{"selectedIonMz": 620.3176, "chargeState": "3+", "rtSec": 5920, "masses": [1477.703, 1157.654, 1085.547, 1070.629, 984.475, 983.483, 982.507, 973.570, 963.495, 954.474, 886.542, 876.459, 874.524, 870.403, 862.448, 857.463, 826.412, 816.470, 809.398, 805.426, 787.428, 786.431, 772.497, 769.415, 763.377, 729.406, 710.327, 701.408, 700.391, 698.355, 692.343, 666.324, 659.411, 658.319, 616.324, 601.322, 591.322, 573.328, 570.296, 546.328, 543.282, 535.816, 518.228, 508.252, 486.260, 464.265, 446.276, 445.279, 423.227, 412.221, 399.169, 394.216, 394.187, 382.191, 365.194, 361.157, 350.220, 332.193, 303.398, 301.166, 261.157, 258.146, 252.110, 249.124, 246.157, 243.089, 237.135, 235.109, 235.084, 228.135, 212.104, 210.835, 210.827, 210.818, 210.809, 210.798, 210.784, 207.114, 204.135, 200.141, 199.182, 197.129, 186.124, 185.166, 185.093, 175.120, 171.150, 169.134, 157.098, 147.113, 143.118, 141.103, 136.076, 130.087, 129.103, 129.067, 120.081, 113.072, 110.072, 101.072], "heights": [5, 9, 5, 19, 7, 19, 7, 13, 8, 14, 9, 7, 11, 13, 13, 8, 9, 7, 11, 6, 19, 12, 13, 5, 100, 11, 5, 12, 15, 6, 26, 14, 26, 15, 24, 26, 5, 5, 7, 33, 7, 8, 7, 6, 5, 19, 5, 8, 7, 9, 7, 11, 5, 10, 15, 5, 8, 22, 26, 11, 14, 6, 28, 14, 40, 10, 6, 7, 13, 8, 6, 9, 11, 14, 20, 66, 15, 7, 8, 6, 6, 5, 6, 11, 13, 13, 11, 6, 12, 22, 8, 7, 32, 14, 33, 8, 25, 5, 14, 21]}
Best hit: GAGTKENPN(+0.98)LIPSAFDAR (near certain)
Formula: C80H127N23O28 | Calculated mass: 1857.9221 Da | Explained intensity: 24% | Bond coverage: 9 of 17 | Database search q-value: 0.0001 | Protein match: RH49324p (COX5B, Q86NN8) | Observed mass: 1857.931 Da | Order taken from the database: G1-A2, G3-N7, P8-N9, S13-A14, F15-D16
Labelled peaks: a2 at 101.072 | Imm-F at 120.081 | b2 at 129.067 | y1 at 175.120 | y2 at 246.157 | y7^2+ at 382.191 | y4 at 508.252 | int. PSAFD at 518.228 | y11^2+ at 601.322 | b7 at 658.319 | y6 at 666.324 | y7 at 763.377 | b9 at 870.403 | y8 at 876.459 | b10 at 983.483

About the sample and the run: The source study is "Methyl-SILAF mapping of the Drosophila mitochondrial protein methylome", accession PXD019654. Derived from Drosophila melanogaster. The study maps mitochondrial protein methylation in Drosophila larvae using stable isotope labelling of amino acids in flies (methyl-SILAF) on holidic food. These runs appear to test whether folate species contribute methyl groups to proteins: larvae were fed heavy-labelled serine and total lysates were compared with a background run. Proteins were subjected to digestion with trypsin. Precursor fragmentation: HCD.